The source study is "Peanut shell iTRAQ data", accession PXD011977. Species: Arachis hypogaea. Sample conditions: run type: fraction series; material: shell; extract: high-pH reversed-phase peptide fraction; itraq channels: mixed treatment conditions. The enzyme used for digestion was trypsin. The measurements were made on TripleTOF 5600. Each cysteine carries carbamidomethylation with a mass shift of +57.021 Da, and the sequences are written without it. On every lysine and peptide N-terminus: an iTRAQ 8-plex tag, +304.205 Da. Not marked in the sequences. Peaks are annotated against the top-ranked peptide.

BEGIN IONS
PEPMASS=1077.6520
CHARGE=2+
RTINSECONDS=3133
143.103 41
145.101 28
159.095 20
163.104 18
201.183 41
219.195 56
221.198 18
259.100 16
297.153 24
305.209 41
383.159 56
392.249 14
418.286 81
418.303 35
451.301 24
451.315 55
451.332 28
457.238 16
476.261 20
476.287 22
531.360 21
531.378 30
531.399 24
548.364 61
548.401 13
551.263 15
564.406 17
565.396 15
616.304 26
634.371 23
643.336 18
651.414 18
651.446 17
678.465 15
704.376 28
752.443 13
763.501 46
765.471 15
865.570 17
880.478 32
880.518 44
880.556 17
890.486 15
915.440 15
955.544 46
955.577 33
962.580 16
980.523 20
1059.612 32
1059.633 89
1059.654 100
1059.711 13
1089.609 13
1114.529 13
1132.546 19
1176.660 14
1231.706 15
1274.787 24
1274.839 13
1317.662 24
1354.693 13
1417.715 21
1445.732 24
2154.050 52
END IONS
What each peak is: 451.315 y(1); 880.518 b(5); 418.303 b(1); 531.378 b(2); 1274.787 y(9); 564.406 y(2); 651.446 y(3); 765.471 b(4); 1176.660 b(8)
Putative peptide: LIFSDPAQTLISLK (confidence 0.90)
Modifications: only the fixed ones
Monoisotopic mass: 2153.2921 Da
Precursor mass error: -1.2 ppm
Cleavages seen: 8 of 13
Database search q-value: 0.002
Observed mass: 2153.289 Da